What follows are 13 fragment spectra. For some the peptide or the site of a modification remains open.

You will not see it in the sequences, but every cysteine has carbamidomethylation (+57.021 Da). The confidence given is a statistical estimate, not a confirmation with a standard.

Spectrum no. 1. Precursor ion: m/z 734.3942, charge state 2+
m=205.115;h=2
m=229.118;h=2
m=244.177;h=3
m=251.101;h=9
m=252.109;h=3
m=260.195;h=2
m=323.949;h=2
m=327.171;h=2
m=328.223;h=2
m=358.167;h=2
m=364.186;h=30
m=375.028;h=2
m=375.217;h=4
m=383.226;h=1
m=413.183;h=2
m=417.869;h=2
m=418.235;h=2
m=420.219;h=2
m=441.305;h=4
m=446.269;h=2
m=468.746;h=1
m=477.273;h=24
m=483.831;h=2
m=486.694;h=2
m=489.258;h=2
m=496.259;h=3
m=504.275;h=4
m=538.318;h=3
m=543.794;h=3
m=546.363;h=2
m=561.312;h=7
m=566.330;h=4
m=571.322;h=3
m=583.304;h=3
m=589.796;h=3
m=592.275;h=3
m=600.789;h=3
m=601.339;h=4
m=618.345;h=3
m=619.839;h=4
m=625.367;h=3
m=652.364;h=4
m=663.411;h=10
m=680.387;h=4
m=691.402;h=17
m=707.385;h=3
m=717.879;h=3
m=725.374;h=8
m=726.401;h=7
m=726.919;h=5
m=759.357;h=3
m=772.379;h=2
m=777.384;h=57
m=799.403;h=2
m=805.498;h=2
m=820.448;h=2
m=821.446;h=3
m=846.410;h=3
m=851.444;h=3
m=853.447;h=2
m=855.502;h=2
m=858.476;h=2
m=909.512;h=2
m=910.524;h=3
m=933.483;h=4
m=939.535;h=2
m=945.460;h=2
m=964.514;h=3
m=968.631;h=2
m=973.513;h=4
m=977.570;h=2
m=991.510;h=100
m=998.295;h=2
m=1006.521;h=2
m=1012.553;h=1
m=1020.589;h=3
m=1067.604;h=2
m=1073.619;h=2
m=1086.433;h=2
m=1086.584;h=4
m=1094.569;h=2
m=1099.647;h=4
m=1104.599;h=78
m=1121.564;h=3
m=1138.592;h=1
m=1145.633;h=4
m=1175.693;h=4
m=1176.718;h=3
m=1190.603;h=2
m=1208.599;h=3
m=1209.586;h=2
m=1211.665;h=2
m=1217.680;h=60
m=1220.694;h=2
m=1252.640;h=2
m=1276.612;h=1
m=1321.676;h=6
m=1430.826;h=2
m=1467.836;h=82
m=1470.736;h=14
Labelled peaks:
internal DI 229.118
b2 251.101
y2 260.195
internal IK(+86.04) 328.223
b3 364.186
y3 375.217
internal IIK(+86.04) 441.305
b4 477.273
y7 2+ 496.259
y4 504.275
y8-H2O 2+ 543.794
internal IIK(+86.04)C 601.339
a5 663.411
b5 691.402
parent-H2O 2+ 725.374
y6-H2O 759.357
y6 777.384
b6 851.444
b7 964.514
y7-H2O 973.513
y7 991.510
y8-H2O 1086.584
y8 1104.599
b9 1208.599
y9 1217.680
b10 1321.676
Likeliest peptide: SYIIK(+86.04)CIEDIK (prob. 90%)
PTMs: hydroxyisobutyrylation on K5; Molecular formula: C66H110N14O21S; Protein's organism: Mus musculus

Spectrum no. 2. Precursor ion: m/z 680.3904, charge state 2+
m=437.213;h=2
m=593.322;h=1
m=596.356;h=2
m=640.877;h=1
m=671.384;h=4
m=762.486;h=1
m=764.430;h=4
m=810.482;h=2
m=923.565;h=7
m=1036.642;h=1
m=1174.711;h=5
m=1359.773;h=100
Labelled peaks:
b4 437.213
y5 596.356
parent-H2O 2+ 671.384
b6 764.430
y6 810.482
y7 923.565
y8 1036.642
parent 1359.773
Likeliest peptide: ADHLLK(+86.04)AHLQK (prob. 40%)

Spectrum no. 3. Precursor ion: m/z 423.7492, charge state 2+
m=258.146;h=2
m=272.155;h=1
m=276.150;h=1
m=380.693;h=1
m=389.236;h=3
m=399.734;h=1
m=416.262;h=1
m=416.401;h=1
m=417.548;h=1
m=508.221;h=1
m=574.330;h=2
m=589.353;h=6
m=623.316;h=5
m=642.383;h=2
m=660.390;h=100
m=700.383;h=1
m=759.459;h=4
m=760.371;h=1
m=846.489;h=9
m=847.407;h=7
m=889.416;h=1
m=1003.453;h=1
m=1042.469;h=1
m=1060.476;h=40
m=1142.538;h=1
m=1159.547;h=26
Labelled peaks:
b3 258.146
y2 276.150
y3 389.236
y4 589.353
y5-H2O 642.383
y5 660.390
b6 700.383
y6 759.459
parent 846.489
Likeliest peptide: SVAK(+72.02)LEK (prob. 75%)

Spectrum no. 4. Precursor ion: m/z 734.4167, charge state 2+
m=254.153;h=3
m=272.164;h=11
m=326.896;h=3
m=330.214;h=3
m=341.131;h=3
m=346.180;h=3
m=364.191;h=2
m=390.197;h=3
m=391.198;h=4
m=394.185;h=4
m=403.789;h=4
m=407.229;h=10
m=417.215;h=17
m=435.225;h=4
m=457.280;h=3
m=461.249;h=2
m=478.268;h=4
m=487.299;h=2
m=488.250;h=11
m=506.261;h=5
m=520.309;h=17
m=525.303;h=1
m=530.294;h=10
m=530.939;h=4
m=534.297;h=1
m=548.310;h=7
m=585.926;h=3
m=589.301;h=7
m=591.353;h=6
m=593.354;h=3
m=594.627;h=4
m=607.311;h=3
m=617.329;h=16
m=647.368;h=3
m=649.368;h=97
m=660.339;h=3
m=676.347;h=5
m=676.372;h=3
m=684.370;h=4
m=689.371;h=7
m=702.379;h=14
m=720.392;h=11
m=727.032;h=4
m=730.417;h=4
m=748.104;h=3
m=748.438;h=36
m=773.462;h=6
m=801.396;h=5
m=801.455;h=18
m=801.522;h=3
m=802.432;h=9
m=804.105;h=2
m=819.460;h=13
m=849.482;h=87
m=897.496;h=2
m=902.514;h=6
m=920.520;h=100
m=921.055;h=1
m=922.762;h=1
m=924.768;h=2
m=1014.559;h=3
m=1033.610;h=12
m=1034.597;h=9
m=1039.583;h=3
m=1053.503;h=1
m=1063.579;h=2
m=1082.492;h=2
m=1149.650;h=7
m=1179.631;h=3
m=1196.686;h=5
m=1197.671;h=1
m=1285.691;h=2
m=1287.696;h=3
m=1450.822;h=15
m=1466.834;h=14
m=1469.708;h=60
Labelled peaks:
b3-H2O 254.153
b3 272.164
a4 407.229
b4-H2O 417.215
b4 435.225
b5-H2O 530.294
b5 548.310
b11 2+ 647.368
y4 649.368
b7-H2O 702.379
b7 720.392
y5 748.438
b8-H2O 801.455
b8 819.460
y6 849.482
y7-H2O 902.514
y7 920.520
y8 1033.610
y9-NH3 1179.631
y9 1196.686
Likeliest peptide: AISYLATVPK(+86.04)YR (prob. 90%)
PTMs: hydroxyisobutyrylation on K10; Molecular formula: C69H110N16O19; Protein's organism: Mus musculus

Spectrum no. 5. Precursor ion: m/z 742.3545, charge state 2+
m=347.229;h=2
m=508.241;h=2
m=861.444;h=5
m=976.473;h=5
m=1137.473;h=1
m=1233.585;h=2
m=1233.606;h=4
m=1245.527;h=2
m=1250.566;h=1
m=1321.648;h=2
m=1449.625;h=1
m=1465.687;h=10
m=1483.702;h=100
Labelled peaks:
y3 347.229
b4 508.241
y8 861.444
y9 976.473
b10 1137.473
y11 1233.606
b11 1250.566
parent 1483.702
Likeliest peptide: YSGK(+72.02)DGNNTQLSK (prob. 40%)

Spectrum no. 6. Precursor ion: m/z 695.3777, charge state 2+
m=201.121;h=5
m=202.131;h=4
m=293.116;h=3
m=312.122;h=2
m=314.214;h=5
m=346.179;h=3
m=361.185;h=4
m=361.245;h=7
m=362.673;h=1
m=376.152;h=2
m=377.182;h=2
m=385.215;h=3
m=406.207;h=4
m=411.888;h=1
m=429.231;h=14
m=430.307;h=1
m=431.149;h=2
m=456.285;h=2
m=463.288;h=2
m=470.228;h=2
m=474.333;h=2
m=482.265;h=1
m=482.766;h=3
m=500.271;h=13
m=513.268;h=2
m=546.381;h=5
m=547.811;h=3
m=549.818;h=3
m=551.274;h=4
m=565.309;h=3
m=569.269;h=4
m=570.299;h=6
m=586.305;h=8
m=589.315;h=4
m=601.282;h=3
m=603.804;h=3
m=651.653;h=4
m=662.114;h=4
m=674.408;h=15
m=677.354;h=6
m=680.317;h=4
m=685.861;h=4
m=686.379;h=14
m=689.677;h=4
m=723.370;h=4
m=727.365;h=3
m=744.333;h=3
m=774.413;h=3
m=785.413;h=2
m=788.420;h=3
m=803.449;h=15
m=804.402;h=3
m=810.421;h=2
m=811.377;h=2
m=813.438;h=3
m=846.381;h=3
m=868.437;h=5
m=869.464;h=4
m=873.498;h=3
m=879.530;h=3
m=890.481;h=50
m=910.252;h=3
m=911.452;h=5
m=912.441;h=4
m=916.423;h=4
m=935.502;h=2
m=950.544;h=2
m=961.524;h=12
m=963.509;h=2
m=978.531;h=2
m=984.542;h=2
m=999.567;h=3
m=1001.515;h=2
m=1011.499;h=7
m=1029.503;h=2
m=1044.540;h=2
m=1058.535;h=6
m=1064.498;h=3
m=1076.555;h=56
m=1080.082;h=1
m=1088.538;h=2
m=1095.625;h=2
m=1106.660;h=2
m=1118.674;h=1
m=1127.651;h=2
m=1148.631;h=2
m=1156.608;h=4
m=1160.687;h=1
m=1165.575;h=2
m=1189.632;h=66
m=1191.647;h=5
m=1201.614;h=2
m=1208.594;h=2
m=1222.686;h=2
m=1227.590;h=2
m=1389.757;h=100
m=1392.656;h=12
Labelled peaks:
b2 201.121
y2 361.245
b4 429.231
y3 474.333
b5-H2O 482.265
b5 500.271
y10-H2O 2+ 586.305
y5 674.408
parent-H2O 2+ 686.379
y6 803.449
y7 890.481
b9 916.423
y8 961.524
a10 1001.515
b10-H2O 1011.499
b10 1029.503
y9-H2O 1058.535
y9 1076.555
y10 1189.632
Likeliest peptide: SLLDASEEAIK(+86.04)K (prob. 80%) or SLLDASEEAIKK(+86.04) (prob. 10%)
Positional isomers that this scan does not fully resolve.
Protein's organism: Mus musculus

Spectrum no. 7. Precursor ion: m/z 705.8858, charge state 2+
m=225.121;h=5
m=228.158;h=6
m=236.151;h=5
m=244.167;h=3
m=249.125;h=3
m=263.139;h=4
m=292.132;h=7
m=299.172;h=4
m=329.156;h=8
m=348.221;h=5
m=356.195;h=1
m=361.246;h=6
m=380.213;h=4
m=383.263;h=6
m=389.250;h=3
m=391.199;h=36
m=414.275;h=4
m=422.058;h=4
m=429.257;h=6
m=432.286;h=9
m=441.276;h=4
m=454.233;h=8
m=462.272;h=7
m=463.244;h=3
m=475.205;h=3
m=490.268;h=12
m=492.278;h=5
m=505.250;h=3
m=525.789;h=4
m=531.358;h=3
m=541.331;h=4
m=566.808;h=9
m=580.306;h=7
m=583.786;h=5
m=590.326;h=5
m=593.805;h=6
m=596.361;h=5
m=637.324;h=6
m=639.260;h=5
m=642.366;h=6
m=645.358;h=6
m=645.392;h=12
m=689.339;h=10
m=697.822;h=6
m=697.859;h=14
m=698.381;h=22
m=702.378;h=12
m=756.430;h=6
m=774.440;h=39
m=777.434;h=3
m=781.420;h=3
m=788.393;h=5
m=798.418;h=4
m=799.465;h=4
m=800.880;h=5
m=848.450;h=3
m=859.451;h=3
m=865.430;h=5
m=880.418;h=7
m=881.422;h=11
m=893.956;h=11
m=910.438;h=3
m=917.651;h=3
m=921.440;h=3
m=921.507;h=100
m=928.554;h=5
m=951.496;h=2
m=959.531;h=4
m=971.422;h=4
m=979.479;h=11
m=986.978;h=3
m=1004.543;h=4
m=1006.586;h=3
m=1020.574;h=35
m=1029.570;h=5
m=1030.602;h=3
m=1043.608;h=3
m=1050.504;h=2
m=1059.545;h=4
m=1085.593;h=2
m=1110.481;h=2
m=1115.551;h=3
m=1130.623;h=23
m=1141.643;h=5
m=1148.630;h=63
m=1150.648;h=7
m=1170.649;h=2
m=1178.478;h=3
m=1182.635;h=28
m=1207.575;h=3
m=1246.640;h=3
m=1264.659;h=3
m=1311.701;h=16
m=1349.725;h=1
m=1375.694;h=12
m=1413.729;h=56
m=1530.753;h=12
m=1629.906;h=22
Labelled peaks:
b2 263.139
internal YQ 292.132
y2 361.246
b3 391.199
y3-H2O 414.275
y3 432.286
a4 462.272
b4 490.268
y4 531.358
b5 637.324
y5 645.392
y6-H2O 756.430
y6 774.440
b7 880.418
y7 921.507
a8 951.496
b8 979.479
y8 1020.574
y9-H2O 1130.623
y9 1148.630
b10-H2O 1246.640
b10 1264.659
y10 1311.701
Likeliest peptide: VYQVFENVAK(+86.04)K (prob. 85%)
PTMs: hydroxyisobutyrylation on K10; Molecular formula: C66H103N15O19; Protein's organism: Mus musculus

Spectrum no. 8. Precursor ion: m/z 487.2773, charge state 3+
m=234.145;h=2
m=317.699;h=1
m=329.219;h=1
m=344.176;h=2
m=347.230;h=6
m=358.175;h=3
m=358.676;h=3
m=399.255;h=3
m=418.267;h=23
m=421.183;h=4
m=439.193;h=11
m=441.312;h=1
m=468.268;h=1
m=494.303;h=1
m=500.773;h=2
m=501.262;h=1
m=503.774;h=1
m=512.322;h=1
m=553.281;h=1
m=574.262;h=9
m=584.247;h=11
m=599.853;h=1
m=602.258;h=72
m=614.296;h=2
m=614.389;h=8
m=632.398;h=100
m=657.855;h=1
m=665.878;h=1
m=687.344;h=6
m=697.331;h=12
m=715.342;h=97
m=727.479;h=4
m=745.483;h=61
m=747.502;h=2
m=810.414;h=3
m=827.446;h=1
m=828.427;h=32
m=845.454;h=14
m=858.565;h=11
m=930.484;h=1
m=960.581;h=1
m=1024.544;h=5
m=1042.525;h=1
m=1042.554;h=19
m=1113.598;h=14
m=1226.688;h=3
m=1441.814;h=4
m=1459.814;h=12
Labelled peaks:
y2 234.145
y3-H2O 329.219
y3 347.230
b6 2+ 358.175
y4 418.267
b4-H2O 421.183
b4 439.193
a5 574.262
b5-H2O 584.247
b5 602.258
y5-H2O 614.389
y5 632.398
a6 687.344
b6-H2O 697.331
b6 715.342
y6-H2O 727.479
y6 745.483
b7-H2O 810.414
b7 828.427
y7 858.565
b8-H2O 1024.544
b8 1042.554
b9 1113.598
b10 1226.688
parent 1459.814
Likeliest peptide: EHTAYLIK(+86.04)ALSK (prob. 90%)
PTMs: hydroxyisobutyrylation on K8; Molecular formula: C67H110N16O20; Protein's organism: Mus musculus

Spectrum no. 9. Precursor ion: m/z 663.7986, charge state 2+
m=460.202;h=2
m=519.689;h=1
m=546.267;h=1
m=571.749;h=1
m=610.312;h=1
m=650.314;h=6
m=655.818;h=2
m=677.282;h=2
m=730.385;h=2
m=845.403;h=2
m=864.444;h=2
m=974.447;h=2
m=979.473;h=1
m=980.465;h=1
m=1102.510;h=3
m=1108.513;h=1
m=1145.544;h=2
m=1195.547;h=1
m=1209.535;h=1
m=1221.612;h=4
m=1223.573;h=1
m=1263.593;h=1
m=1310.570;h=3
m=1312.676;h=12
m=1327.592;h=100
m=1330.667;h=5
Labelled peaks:
y5 650.314
b5 677.282
y6 864.444
y7 979.473
y8 1108.513
y9 1195.547
Likeliest peptide: MSEDK(+86.04)PQDYK (prob. 40%)

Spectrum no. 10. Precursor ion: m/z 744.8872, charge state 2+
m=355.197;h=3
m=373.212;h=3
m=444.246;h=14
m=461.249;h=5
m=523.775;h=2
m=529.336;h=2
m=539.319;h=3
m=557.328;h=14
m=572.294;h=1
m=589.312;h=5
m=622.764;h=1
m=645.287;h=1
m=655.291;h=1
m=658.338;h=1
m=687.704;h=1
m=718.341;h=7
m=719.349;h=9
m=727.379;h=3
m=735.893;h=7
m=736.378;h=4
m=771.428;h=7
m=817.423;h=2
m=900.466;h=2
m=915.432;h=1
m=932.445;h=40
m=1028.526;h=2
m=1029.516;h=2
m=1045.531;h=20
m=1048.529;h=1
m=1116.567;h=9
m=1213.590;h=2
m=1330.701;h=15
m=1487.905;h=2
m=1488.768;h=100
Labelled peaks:
b3-H2O 355.197
b3 373.212
b4 444.246
y4 461.249
a5 529.336
b5-H2O 539.319
b5 557.328
y5 589.312
y6 718.341
parent-H2O 2+ 735.893
parent-NH3 2+ 736.378
b7 771.428
y7 817.423
b8 900.466
y8-NH3 915.432
y8 932.445
b9 1028.526
y9 1045.531
y10 1116.567
b11 1213.590
y11 1330.701
parent 1488.768
Likeliest peptide: GTK(+86.04)AIDVEQGQTR (prob. 90%)
PTMs: hydroxyisobutyrylation on K3; Molecular formula: C61H105N19O24; Protein's organism: Mus musculus

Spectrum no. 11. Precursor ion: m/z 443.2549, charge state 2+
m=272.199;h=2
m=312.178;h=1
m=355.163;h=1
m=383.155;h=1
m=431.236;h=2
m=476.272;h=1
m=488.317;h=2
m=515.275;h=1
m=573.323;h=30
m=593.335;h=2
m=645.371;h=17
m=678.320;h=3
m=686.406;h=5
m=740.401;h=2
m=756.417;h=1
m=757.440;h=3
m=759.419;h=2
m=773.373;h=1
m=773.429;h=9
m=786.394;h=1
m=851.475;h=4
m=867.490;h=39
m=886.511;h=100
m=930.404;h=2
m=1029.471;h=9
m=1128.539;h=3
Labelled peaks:
y3 476.272
y4 573.323
y5 686.406
y6 757.440
Likeliest peptide: QAIPK(+86.04)DK (prob. 70%) or QAIPKDK(+86.04) (prob. 20%)
Positional isomers that this scan does not fully resolve.
Protein's organism: Mus musculus

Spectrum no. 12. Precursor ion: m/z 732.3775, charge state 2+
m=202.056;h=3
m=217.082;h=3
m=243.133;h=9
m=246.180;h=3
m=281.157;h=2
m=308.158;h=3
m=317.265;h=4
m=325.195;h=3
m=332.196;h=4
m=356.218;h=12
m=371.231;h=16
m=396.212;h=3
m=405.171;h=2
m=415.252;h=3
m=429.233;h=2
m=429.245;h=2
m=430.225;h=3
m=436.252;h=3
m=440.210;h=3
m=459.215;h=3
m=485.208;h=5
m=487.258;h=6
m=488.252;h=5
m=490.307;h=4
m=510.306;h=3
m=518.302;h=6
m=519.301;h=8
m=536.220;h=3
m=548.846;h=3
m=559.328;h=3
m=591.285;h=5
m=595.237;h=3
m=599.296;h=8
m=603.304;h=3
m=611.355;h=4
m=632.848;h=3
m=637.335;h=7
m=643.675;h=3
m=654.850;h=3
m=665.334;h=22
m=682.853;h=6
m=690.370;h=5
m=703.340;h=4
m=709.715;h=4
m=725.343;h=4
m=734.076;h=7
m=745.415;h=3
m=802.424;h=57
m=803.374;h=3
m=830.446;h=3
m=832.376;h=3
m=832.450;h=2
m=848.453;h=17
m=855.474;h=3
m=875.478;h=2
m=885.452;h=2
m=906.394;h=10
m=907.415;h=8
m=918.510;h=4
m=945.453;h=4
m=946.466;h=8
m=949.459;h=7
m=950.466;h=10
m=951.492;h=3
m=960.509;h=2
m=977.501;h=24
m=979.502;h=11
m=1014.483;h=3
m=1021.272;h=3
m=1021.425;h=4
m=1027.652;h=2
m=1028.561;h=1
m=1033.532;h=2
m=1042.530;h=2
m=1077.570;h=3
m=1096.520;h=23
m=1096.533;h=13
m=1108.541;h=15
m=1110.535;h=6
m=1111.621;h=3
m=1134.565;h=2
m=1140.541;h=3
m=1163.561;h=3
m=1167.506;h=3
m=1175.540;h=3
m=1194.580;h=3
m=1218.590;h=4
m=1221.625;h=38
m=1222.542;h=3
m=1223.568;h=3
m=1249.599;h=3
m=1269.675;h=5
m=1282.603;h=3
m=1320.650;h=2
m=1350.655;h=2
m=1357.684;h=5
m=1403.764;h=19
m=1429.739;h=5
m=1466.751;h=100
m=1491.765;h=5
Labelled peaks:
b2 243.133
y2 246.180
b3 356.218
b4 487.258
y4 519.301
b6 830.446
y6 848.453
b7 945.453
y7 977.501
y8 1108.541
b9 1218.590
y9 1221.625
y10 1350.655
Likeliest peptide: LELMEK(+86.04)DLCVK (prob. 90%)
PTMs: hydroxyisobutyrylation on K6; Molecular formula: C63H110N14O21S2; Protein's organism: Mus musculus

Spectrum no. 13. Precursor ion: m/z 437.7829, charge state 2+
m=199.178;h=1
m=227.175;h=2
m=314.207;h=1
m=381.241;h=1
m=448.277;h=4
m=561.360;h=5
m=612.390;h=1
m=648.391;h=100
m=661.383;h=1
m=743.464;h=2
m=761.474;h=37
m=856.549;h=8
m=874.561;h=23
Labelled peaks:
a2 199.178
b2 227.175
b3 314.207
y6 2+ 381.241
y3 448.277
y4 561.360
y5 648.391
y6-H2O 743.464
y6 761.474
parent 874.561
Likeliest peptide: ILSLK(+86.04)SK (prob. 85%)
PTMs: hydroxyisobutyrylation on K5; Molecular formula: C40H75N9O12; Protein's organism: Mus musculus

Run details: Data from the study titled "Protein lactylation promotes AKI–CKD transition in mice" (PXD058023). Source organism: Mus musculus. Proteins were proteolysed with trypsin. The experiment used timsTOF Pro as its mass spectrometer. Charge deconvolution was applied to those fragments whose charge was readable.